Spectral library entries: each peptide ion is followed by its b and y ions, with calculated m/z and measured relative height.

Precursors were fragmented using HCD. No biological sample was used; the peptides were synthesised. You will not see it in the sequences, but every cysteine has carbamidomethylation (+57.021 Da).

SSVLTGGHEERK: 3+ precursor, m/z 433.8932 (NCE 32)
```text
457.228 : 999 "y8^2"
513.770 : 641 "y9^2"
406.704 : 431 "y7^2"
175.071 : 270 "b2"
812.401 : 269 "y7"
913.449 : 260 "y8"
563.304 : 202 "y10^2"
147.113 : 166 "y1"
561.299 : 163 "y4"
349.683 : 162 "y5^2"
378.193 : 133 "y6^2"
432.257 : 119 "y3"
303.214 : 94 "y2"
755.379 : 70 "y6"
698.358 : 58 "y5"
274.140 : 47 "b3"
606.820 : 46 "y11^2"
488.271 : 35 "b5"
1026.533 : 29 "y9"
739.373 : 8 "b8"
```

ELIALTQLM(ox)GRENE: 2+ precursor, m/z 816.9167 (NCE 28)
```text
243.134 : 999 "b2"
1093.494 : 918 "y9"
427.255 : 802 "b4"
356.218 : 581 "b3"
604.269 : 499 "y5"
1277.615 : 415 "y11"
864.388 : 407 "y7"
1206.578 : 385 "y10"
751.304 : 360 "y6"
992.447 : 342 "y8"
540.339 : 186 "b5"
547.247 : 154 "y4"
547.251 : 154 "y9^2"
262.103 : 100 "y2"
695.853 : 91 "y12^2"
641.387 : 85 "b6"
769.445 : 82 "b7"
1390.699 : 79 "y12"
1242.688 : 64 "b11"
882.529 : 64 "b8"
603.793 : 59 "y10^2"
639.311 : 48 "y11^2"
1371.730 : 47 "b12"
391.146 : 41 "y3"
148.060 : 41 "y1"
686.369 : 20 "b12^2"
743.390 : 20 "b13^2"
496.727 : 12 "y8^2"
621.847 : 12 "b11^2"
```

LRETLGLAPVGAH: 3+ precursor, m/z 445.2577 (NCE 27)
```text
480.257 : 999 "y5"
240.632 : 855 "y5^2"
783.472 : 621 "b7"
670.388 : 608 "b6"
156.077 : 257 "y1"
854.509 : 250 "b8"
284.135 : 227 "y3"
383.204 : 197 "y4"
551.294 : 193 "y6"
276.150 : 113 "y6^2"
500.283 : 86 "b4"
613.367 : 76 "b5"
392.240 : 72 "b7^2"
721.399 : 59 "y8"
227.114 : 54 "y2"
335.698 : 45 "b6^2"
```

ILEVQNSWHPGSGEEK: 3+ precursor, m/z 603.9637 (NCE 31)
```text
703.326 : 999 "y7"
792.358 : 543 "y14^2"
227.175 : 431 "b2"
727.837 : 397 "y13^2"
840.385 : 231 "y8"
848.900 : 212 "y15^2"
678.302 : 158 "y12^2"
356.218 : 149 "b3"
1227.539 : 144 "y11"
614.273 : 126 "y11^2"
606.273 : 121 "y6"
1026.464 : 116 "y9"
276.155 : 109 "y2"
1113.496 : 103 "y10"
147.113 : 72 "y1"
557.252 : 66 "y10^2"
1355.597 : 50 "y12"
420.696 : 48 "y8^2"
549.251 : 40 "y5"
462.219 : 40 "y4"
352.167 : 31 "y7^2"
513.736 : 23 "y9^2"
455.286 : 20 "b4"
1454.666 : 14 "y13"
```

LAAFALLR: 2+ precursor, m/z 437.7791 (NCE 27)
```text
690.430 : 999 "y6"
185.128 : 465 "b2"
761.467 : 455 "y7"
619.393 : 383 "y5"
472.324 : 358 "y4"
256.166 : 133 "b3"
401.287 : 93 "y3"
175.119 : 58 "y1"
310.200 : 34 "y5^2"
288.203 : 32 "y2"
403.234 : 25 "b4"
345.719 : 11 "y6^2"
474.271 : 10 "b5"
381.237 : 7 "y7^2"
587.355 : 5 "b6"
```

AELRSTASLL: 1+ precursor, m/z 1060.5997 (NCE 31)
```text
860.520 : 999 "y8"
470.272 : 137 "b4"
929.505 : 101 "b9"
747.436 : 89 "y7"
201.087 : 41 "b2"
557.304 : 34 "b5"
314.171 : 27 "b3"
658.352 : 19 "b6"
332.218 : 12 "y3"
```

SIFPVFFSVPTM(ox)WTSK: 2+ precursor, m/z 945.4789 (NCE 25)
```text
771.887 : 999 "y13^2"
866.408 : 759 "y7"
845.421 : 708 "y14^2"
1199.577 : 301 "y10"
1052.508 : 269 "y9"
1346.645 : 203 "y11"
965.476 : 182 "y8"
691.381 : 155 "b6"
1542.766 : 151 "y13"
201.123 : 149 "b2"
348.192 : 84 "b3"
838.450 : 55 "b7"
445.245 : 37 "b4"
521.272 : 34 "y4"
```

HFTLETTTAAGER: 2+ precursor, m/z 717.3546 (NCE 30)
```text
285.135 : 999 "b2"
1149.575 : 853 "y11"
1296.643 : 285 "y12"
1048.527 : 226 "y10"
806.400 : 225 "y8"
935.443 : 212 "y9"
386.182 : 115 "b3"
705.353 : 91 "y7"
175.119 : 87 "y1"
628.309 : 68 "b5"
604.305 : 63 "y6"
499.266 : 46 "b4"
503.257 : 37 "y5"
432.220 : 37 "y4"
361.183 : 24 "y3"
1073.526 : 15 "b10"
729.357 : 13 "b6"
648.825 : 8 "y12^2"
1002.489 : 8 "b9"
```

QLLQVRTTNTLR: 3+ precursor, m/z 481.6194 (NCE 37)
```text
601.354 : 999 "y10^2"
544.812 : 581 "y9^2"
480.783 : 406 "y8^2"
175.119 : 347 "y1"
657.896 : 195 "y11^2"
705.389 : 193 "y6"
431.249 : 153 "y7^2"
242.150 : 125 "b2"
503.294 : 117 "y4"
604.341 : 102 "y5"
527.804 : 63 "b9^2"
389.251 : 56 "y3"
288.203 : 44 "y2"
355.234 : 28 "b3"
```

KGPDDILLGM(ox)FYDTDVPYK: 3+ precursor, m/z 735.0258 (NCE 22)
```text
407.229 : 999 "y3"
837.399 : 732 "y7"
1000.462 : 616 "y8"
528.773 : 577 "b10^2"
739.398 : 400 "b7"
852.483 : 383 "b8"
909.504 : 347 "b9"
849.390 : 346 "b15^2"
1147.531 : 328 "y9"
1056.539 : 311 "b10"
722.372 : 241 "y6"
602.308 : 220 "b11^2"
455.256 : 198 "b9^2"
574.269 : 198 "y9^2"
1203.608 : 164 "b11"
898.924 : 148 "b16^2"
500.735 : 127 "y8^2"
621.324 : 117 "y5"
647.787 : 114 "y10^2"
626.314 : 105 "b6"
147.113 : 105 "y1"
683.839 : 105 "b12^2"
732.839 : 101 "y12^2"
506.297 : 97 "y4"
741.353 : 96 "b13^2"
676.297 : 87 "y11^2"
789.381 : 80 "y13^2"
1351.588 : 77 "y11"
791.877 : 76 "b14^2"
426.745 : 46 "b8^2"
310.176 : 45 "y2"
```

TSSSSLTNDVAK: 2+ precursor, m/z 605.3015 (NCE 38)
```text
647.336 : 999 "y6"
189.087 : 839 "b2"
147.113 : 799 "y1"
218.150 : 637 "y2"
847.452 : 552 "y8"
760.420 : 483 "y7"
1021.516 : 456 "y10"
317.218 : 408 "y3"
546.288 : 378 "y5"
934.484 : 349 "y9"
432.245 : 311 "y4"
```